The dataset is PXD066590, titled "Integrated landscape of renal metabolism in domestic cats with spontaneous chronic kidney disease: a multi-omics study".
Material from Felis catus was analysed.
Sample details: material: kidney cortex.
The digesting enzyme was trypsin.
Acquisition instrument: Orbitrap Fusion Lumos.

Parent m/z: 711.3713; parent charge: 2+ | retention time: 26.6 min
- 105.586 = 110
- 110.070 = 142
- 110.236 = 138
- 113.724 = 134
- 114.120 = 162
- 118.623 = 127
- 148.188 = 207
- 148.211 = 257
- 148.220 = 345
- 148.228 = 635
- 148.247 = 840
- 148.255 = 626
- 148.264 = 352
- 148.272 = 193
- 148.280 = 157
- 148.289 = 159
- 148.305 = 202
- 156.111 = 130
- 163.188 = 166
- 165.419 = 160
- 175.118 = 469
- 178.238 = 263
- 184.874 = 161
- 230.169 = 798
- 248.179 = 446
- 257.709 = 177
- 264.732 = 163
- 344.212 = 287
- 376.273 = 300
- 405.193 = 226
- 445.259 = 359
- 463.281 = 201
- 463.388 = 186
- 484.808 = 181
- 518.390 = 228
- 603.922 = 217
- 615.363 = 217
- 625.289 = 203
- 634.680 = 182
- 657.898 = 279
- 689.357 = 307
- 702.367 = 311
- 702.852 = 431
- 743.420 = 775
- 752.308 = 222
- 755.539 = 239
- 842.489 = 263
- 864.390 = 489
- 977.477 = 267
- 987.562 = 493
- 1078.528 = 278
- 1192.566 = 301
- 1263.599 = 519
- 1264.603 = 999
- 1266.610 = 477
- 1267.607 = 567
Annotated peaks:
whole tag	230.169
b5	743.420
y8	864.390
y1	175.118
prec-NH3 2+	702.852
b2	445.259
prec-H2O 2+	702.367
b1	344.212
y10	1078.528
y9	977.477
b6	842.489
b4	615.363
Call: (tmt)-NTLGQVSC(cam)SAR - very strong, 99%
Mods: a TMT 6/10/11-plex tag on the N-terminus and carbamidomethylation on C8; Molecular formula: C54[13C]4H101N18[15N]O20S; Calculated mass: 1420.7296 Da; Bonds covered: 7 of 10; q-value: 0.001; Protein match: Myosin light chain kinase, smooth muscle (MYLK, A0ABI7XV90); Neutral mass: 1420.728 Da; Order taken from the database: S7-A10